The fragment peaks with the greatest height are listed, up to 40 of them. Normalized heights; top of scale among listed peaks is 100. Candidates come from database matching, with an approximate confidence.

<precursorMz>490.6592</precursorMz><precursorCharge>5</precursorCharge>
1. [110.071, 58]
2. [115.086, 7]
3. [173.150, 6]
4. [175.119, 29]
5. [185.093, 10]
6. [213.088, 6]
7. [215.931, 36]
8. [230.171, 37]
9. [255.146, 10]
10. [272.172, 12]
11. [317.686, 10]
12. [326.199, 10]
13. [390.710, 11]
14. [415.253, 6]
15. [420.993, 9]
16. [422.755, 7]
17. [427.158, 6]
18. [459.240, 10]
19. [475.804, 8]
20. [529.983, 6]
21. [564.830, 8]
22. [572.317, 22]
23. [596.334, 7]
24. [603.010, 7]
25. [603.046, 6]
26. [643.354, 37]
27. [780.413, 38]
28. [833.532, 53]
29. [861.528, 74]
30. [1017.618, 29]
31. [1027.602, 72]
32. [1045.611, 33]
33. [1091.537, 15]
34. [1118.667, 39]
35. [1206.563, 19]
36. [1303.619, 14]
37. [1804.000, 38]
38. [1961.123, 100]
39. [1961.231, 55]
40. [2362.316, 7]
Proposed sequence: [TMT6plex]-QHRPLPSTPDSSHHAQATPR
Confidence in the match: almost certain
PTMs: a TMT 6/10/11-plex tag on the N-terminus
Molecular formula: C101[13C]4H166N35[15N]O32
Mass error: +0.9 ppm
Intensity explained: 65%
Cleavages seen: 12 of 19
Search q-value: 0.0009
Measured neutral mass: 2448.260 Da
Stretches of unproven order: Q1-R3, P4-L5, P6-S7, Q16-T18
Fragment ions:
1. [110.071, 58] (H immonium)
2. [115.086, 7] (?)
3. [173.150, 6] (?)
4. [175.119, 29] (y1)
5. [185.093, 10] (int. PS)
6. [213.088, 6] (int. PD)
7. [215.931, 36] (?)
8. [230.171, 37] (intact tag)
9. [255.146, 10] (y2-NH3)
10. [272.172, 12] (y2)
11. [317.686, 10] (b3-NH3++)
12. [326.199, 10] (b3++)
13. [390.710, 11] (y7++)
14. [415.253, 6] (?)
15. [420.993, 9] (?)
16. [422.755, 7] (b5-NH3++)
17. [427.158, 6] (int. DSSH)
18. [459.240, 10] (y8++)
19. [475.804, 8] (?)
20. [529.983, 6] (?)
21. [564.830, 8] (b8-H2O++)
22. [572.317, 22] (y5)
23. [596.334, 7] (?)
24. [603.010, 7] (?)
25. [603.046, 6] (?)
26. [643.354, 37] (y6)
27. [780.413, 38] (y7)
28. [833.532, 53] (a5)
29. [861.528, 74] (b5)
30. [1017.618, 29] (a7)
31. [1027.602, 72] (b7-H2O)
32. [1045.611, 33] (b7)
33. [1091.537, 15] (y10)
34. [1118.667, 39] (?)
35. [1206.563, 19] (y11)
36. [1303.619, 14] (y12)
37. [1804.000, 38] (?)
38. [1961.123, 100] (?)
39. [1961.231, 55] (?)
40. [2362.316, 7] (?)

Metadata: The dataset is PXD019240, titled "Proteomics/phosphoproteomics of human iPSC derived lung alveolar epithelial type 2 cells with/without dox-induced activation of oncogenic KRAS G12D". Taxon: Homo sapiens. The sample: strain: iPSC line with NKX2-1 GFP and SFTPC tdTomato reporters; material: iPSC-derived alveolar epithelial type 2 cells; genotype: doxycycline-inducible KRAS G12D in AAVS1; extract: whole proteome; tmt mix: doxycycline vs vehicle. Digest: trypsin. Data acquired on Q Exactive HF-X. Charge deconvolution was applied to those fragments whose charge was readable.